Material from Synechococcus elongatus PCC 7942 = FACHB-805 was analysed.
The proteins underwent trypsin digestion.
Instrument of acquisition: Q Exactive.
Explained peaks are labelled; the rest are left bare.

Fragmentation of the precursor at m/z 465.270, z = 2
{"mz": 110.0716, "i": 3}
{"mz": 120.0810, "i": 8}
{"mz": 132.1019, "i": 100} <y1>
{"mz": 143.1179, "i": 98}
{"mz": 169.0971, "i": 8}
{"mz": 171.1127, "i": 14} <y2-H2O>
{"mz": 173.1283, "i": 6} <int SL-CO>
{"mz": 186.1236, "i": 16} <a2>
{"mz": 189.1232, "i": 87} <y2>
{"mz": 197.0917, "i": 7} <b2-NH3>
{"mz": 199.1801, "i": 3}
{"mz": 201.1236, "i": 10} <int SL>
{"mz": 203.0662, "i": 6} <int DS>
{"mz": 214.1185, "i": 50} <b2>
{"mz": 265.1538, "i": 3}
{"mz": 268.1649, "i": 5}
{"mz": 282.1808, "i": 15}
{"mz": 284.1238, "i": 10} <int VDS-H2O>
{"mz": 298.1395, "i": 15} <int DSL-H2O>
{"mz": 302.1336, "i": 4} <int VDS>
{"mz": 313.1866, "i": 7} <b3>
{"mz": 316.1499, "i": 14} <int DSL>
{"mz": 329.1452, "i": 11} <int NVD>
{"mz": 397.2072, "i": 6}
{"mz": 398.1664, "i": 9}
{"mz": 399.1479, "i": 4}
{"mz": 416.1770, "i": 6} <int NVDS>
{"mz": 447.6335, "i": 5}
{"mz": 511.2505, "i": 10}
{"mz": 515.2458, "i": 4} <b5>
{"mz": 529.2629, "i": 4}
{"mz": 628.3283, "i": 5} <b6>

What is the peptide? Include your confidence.
#1 VNVDSLLGL, confident, 99%

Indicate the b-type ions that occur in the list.
b2, b3, b5 and b6.